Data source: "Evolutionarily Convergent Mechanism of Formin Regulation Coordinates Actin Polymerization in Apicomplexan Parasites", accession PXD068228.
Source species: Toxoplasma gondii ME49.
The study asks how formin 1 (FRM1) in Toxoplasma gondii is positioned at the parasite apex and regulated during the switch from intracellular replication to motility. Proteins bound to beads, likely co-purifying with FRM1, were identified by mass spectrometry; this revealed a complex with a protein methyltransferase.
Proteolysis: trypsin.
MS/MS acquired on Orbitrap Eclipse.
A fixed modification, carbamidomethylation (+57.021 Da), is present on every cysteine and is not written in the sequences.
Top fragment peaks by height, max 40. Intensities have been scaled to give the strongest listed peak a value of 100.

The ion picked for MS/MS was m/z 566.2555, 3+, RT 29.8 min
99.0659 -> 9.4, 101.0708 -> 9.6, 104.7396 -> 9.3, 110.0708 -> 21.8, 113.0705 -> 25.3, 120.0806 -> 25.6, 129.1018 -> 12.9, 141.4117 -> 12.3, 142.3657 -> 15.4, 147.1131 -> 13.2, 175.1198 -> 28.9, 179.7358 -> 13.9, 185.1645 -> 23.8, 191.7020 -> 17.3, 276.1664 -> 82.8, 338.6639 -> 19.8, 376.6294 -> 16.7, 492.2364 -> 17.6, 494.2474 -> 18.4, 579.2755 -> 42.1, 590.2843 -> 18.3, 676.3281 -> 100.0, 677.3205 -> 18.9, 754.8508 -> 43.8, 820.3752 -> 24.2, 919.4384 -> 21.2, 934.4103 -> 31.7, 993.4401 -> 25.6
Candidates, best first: {"GMQRPCFGSPSTDTR": "99%"}
Modifications: only the fixed ones | Formula: C68H109N23O24S2 | Monoisotopic mass: 1695.7457 Da | Explained intensity: 59% | Order taken from the database: G1-M2, Q3-F7, T12-D13
Interpreted peaks: y1 175.1198; y2 276.1664; y4 492.2364; y5 579.2755; y6 676.3281; y6²⁺ 338.6639; y8 820.3752; y13²⁺ 754.8508; b8 934.4103; immonium Q 101.0708; immonium F 120.0806